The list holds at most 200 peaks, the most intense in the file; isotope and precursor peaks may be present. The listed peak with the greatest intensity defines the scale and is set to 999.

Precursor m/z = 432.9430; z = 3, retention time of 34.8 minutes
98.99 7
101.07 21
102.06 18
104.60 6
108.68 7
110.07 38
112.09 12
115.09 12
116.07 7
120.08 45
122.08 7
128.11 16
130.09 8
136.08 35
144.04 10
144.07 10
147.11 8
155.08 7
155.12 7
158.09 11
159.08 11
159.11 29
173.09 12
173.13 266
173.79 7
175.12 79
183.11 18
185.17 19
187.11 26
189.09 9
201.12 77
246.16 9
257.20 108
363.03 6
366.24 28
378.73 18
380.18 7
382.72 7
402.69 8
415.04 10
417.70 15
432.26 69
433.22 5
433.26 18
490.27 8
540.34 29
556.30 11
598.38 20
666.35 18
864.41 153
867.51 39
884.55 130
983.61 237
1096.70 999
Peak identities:
ion	m/z
y1 +R	175.12
y7(2+)	378.73
y8 +K	884.55
y9 +V	983.61
y10 +I	1096.70
y10(3+)	366.24
b2 +TV	201.12
y1-NH3	158.09
y8-NH3	867.51
y10-NH3(2+)	540.34
b2-H2O	183.11
a2	173.13
internal-GP	155.08
internal-GT	159.08
R-NH3 immonium	112.09
Best candidate: TVIVKGPRGTLR
Conf.: 99%
PTMs: none | Monoisotopic mass: 1295.8038 Da | Share of listed intensity explained: 70% | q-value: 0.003 | Source protein: Large ribosomal subunit protein uL6 (RPL9, P32969) | Residues: 24-35 | Species: Homo sapiens | Order taken from the database: T1-V2, G6-L11

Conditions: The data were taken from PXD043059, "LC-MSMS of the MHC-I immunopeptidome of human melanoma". Sample source (organism): Homo sapiens. Conditions of this sample: extract: MHC class I immunoprecipitated peptides. No protease was used to prepare these peptides. Data acquired on orbitrap.